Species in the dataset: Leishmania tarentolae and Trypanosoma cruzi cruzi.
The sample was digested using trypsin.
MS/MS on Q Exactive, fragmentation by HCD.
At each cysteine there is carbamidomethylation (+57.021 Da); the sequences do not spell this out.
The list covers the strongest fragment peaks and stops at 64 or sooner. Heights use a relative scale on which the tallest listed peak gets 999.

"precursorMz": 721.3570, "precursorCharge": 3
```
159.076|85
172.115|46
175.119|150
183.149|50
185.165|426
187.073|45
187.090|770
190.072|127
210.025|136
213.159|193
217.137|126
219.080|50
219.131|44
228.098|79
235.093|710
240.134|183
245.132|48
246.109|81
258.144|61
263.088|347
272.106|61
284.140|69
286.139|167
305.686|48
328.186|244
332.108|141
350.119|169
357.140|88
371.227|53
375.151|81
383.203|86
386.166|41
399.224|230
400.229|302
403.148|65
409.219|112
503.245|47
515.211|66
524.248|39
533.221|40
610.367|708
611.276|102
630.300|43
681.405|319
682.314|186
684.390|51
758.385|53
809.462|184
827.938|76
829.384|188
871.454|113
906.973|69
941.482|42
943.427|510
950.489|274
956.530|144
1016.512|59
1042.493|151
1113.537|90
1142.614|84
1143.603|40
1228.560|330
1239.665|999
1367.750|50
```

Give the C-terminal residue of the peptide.
R (arginine).

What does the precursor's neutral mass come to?
The neutral mass is 2161.049 Da, from (m/z − 1.00728) × 3.

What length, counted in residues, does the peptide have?
Length: 19 residues.

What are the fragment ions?
175.119 → y1 +R
400.229 → y3 +PQ
610.367 → y5 +PL
305.686 → y5 2+
681.405 → y6 +A
809.462 → y7 +Q
956.530 → y8 +F
1142.614 → y9 +W
1239.665 → y10 +P
1367.750 → y11 +K
827.938 → y14 2+ +GTE
871.454 → y15 2+ +S
906.973 → y16 2+ +A
950.489 → y17 2+ +S
263.088 → b2 +MM
350.119 → b3 +S
383.203 → y3-NH3
941.482 → y17-H2O 2+
332.108 → b3-H2O
403.148 → b4-H2O
235.093 → a2
159.076 → int(SA)
219.080 → int(MS)
228.098 → int(SAS-H2O)
240.134 → int(EK-H2O)
246.109 → int(SAS)
258.144 → int(EK)
284.140 → int(PW)
375.151 → int(SGTE)
630.300 → int(PWFQA)

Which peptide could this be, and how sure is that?
MMSASGTEKPWFQAPLPQR
How sure: 0.99
Probably mixed in: LVDAVNFASDAYR/2 at m/z 720.86, with b2 213.159, b3 328.186, b4 399.224, y3 409.219, y4 524.248, y5 611.276, y6 682.314, y7 829.384, y8 943.427, y9 1042.493, y10 1113.537, y11 1228.560